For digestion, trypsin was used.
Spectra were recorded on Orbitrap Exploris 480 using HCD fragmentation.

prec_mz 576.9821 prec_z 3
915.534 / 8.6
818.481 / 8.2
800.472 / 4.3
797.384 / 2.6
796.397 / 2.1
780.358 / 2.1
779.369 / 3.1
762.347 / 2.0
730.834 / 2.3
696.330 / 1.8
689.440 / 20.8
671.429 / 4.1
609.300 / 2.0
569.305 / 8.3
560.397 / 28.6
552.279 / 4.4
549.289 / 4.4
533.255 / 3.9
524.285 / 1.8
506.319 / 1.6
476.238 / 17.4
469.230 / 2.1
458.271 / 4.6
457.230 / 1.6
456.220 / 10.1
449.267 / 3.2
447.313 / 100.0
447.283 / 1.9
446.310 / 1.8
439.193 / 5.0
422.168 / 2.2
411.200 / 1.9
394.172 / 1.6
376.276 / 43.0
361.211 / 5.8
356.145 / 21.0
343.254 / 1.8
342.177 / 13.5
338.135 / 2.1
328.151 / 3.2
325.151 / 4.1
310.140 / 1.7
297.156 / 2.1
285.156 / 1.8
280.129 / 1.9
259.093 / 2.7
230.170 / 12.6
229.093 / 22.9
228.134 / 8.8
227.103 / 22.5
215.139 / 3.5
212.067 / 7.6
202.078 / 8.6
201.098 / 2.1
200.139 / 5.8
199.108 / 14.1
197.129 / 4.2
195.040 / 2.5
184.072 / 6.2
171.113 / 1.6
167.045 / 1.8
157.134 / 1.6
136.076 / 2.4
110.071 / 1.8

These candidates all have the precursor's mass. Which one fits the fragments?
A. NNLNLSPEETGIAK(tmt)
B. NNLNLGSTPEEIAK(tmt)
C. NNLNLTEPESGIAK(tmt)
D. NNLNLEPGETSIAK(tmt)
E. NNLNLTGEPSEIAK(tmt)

B (NNLNLGSTPEEIAK(tmt)). Matched b and y ion counts: 7 for A, 11 for B, 7 for C, 7 for D and 8 for E.

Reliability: 99%
Assigned peaks: y_2 447.31; y_1 376.28; y_3 560.40; b_2 229.09; int. PE 227.10; int. PEE 356.15; y_4 689.44; int. TP 199.11; b_3 342.18; tag ion 230.17; b_4 456.22; int. NL 228.13; y_6 915.53; b_5 569.31; y_5 818.48; b_2-NH3 212.07; int. NL-CO 200.14; b_4-NH3 439.19; y_6++ 458.27; b_5-NH3 552.28; y_5-H2O 800.47; b_3-NH3 325.15; y_4-H2O 671.43; y_6-H2O++ 449.27; int. TPE 328.15; int. EE 259.09; b_8-NH3 797.38; int. PEEI 469.23; int. PEE-H2O 338.14; b_8-H2O 796.40; a_2 201.10; b_6-NH3 609.30; int. NLG 285.16; b_7-NH3 696.33; int. TPE-H2O 310.14; int. LG 171.11